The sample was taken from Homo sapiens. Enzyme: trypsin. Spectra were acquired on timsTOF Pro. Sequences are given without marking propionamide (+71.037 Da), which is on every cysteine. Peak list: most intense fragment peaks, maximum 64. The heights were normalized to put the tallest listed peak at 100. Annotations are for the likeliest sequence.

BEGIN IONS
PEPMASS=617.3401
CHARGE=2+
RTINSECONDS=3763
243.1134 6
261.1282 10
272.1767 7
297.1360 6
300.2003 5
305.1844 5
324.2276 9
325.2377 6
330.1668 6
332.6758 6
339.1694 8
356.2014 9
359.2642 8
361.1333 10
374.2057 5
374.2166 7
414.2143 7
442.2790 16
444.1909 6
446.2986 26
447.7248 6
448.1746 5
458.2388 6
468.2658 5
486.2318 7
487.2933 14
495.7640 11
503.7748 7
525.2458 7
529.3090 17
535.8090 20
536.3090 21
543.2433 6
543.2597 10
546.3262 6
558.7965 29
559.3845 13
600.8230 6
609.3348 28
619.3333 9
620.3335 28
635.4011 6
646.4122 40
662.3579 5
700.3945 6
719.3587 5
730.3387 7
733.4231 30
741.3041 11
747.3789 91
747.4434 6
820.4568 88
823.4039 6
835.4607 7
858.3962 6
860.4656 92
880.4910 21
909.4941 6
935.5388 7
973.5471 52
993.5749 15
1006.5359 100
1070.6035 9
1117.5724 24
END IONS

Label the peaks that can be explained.
359.2642 (y3); 446.2986 (y4); 559.3845 (y5); 646.4122 (y6); 820.4568 (y7); 1006.5359 (y8); 503.7748 (y8++); 414.2143 (b3); 1117.5724 (y9-NH3); 558.7965 (y9-H2O++); 858.3962 (b7-NH3)

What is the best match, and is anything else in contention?
VQWCSLSVIK
Match confidence: 0.99
Lower-ranked matches: none